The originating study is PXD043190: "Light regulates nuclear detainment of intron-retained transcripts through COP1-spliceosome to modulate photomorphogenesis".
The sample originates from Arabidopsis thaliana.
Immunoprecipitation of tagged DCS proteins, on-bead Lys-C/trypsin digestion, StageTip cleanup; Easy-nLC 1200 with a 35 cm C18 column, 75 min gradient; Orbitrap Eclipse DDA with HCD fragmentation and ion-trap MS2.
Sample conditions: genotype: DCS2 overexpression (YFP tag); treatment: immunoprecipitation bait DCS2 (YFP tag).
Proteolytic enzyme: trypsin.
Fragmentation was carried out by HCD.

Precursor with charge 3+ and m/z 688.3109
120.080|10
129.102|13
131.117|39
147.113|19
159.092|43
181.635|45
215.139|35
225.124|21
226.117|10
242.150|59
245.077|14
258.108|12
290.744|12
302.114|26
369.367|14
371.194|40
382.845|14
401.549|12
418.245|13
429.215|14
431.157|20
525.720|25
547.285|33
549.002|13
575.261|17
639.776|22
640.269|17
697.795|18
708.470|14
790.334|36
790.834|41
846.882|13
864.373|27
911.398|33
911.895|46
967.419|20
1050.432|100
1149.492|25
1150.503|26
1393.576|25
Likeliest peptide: LQEIWDEVGESDDERDK
ID confidence: 0.99
Alternative assignments: none
Calculated monoisotopic mass: 2061.9127 Da
Precursor error: -0.9 ppm
Measured neutral mass: 2061.911 Da
Stretches of unproven order: L1-Q2, G9-E10, S11-D13, R15-D16
Fragment ions:
120.080|10 [unassigned]
129.102|13 [y1-H2O]
131.117|39 [unassigned]
147.113|19 [y1]
159.092|43 [immonium W]
181.635|45 [unassigned]
215.139|35 [unassigned]
225.124|21 [b2-NH3]
226.117|10 [unassigned]
242.150|59 [b2]
245.077|14 [DE internal]
258.108|12 [QE internal]
290.744|12 [unassigned]
302.114|26 [WD internal]
369.367|14 [unassigned]
371.194|40 [b3]
382.845|14 [unassigned]
401.549|12 [unassigned]
418.245|13 [y3]
429.215|14 [EIW internal]
431.157|20 [WDE internal]
525.720|25 [y9++]
547.285|33 [y4]
549.002|13 [unassigned]
575.261|17 [y10++]
639.776|22 [y11++]
640.269|17 [unassigned]
697.795|18 [unassigned]
708.470|14 [unassigned]
790.334|36 [y13++]
790.834|41 [y13++ isotope]
846.882|13 [y14++]
864.373|27 [y7]
911.398|33 [y15++]
911.895|46 [y15++ isotope]
967.419|20 [unassigned]
1050.432|100 [y9]
1149.492|25 [y10]
1150.503|26 [y10 isotope]
1393.576|25 [y12]